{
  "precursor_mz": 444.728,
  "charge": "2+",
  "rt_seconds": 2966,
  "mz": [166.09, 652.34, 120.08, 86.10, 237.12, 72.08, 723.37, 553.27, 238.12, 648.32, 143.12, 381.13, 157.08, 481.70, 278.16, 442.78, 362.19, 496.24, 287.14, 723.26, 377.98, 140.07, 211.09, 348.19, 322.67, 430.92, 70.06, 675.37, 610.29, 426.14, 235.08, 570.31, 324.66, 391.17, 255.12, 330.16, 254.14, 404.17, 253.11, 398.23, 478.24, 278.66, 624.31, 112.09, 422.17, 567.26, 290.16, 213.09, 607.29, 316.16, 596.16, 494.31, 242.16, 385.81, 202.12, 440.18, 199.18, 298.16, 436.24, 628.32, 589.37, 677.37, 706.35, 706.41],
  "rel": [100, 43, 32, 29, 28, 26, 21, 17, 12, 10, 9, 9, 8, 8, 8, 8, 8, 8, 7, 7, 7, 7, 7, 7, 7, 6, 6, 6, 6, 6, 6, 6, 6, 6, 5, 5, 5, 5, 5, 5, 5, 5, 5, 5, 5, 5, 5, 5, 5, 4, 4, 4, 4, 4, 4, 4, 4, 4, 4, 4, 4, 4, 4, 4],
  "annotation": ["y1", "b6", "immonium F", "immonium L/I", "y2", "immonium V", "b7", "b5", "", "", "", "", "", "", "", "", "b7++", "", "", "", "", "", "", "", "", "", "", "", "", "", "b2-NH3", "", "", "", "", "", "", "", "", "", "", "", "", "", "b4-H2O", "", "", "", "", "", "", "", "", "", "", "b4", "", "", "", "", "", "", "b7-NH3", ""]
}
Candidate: NHSTIVAF
ID confidence: strong, 85%
Modifications: none
Elemental formula: C40H61N11O12
Theoretical neutral mass: 887.4501 Da
Cleavages seen: 4 of 7
Protein match: Aspartyl aminopeptidase (L484_002684, W9S8L4)
Residues: 62-69
Precursor neutral mass: 887.441 Da

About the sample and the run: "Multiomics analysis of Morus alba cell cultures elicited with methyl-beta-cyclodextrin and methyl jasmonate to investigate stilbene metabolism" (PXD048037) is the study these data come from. Sample source (organism): Morus alba. The sample: material: suspension culture cells; extract: total protein, phenol extraction, tryptic digest. The protease used was trypsin. Measured on 6550 iFunnel Q-TOF LC/MS (CID).